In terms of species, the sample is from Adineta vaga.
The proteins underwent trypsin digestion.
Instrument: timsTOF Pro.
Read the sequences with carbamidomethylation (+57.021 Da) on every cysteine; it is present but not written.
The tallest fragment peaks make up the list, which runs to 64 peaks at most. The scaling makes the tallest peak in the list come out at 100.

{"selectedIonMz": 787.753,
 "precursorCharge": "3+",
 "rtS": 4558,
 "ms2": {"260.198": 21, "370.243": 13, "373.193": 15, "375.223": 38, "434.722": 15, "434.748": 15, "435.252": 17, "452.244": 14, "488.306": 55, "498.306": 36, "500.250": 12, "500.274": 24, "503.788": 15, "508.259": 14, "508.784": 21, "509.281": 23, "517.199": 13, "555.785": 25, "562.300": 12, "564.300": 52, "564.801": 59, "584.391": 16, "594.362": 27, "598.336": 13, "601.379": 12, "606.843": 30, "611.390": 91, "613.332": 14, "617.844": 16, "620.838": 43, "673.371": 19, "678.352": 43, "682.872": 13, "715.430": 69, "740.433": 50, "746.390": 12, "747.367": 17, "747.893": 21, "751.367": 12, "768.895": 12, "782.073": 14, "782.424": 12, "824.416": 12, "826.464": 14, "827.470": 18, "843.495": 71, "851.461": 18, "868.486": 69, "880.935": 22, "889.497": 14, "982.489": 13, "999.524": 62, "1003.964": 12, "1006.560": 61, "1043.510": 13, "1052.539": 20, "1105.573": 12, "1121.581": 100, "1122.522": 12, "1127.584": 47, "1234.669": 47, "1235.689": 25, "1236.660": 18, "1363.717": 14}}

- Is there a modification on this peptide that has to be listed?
  Modifications to report: none.

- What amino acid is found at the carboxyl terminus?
  Lysine, K.

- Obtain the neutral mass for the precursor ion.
  2360.237 Da, from (m/z − 1.00728) × 3.

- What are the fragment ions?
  [(260.198, "y2 +IK"), (375.223, "y3 +D"), (488.306, "y4 +L"), (715.430, "y6 +NL"), (843.495, "y7 +Q"), (1006.560, "y8 +Y"), (503.788, "y8(2+)"), (1121.581, "y9 +D"), (1234.669, "y10 +I"), (617.844, "y10(2+)"), (370.243, "b3 +LKQ"), (498.306, "b4 +Q"), (611.390, "b5 +I"), (740.433, "b6 +E"), (868.486, "b7 +Q"), (434.748, "b7(2+)"), (999.524, "b8 +M"), (500.274, "b8(2+)"), (1127.584, "b9 +Q"), (564.300, "b9(2+)"), (620.838, "b10(2+) +I"), (678.352, "b11(2+) +D"), (880.935, "b14(2+) +YQN"), (826.464, "y7-NH3"), (594.362, "b5-NH3"), (851.461, "b7-NH3"), (982.489, "b8-NH3"), (555.785, "b9-NH3(2+)"), (751.367, "b12-NH3(2+)"), (782.073, "prec-NH3(3+)"), (373.193, "MQI internal"), (564.801, "b9(2+)+i")]

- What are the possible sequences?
  LKQQIEQMQIDYQNLLDIK [0.99]

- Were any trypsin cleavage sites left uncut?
  The count is 1, after K2.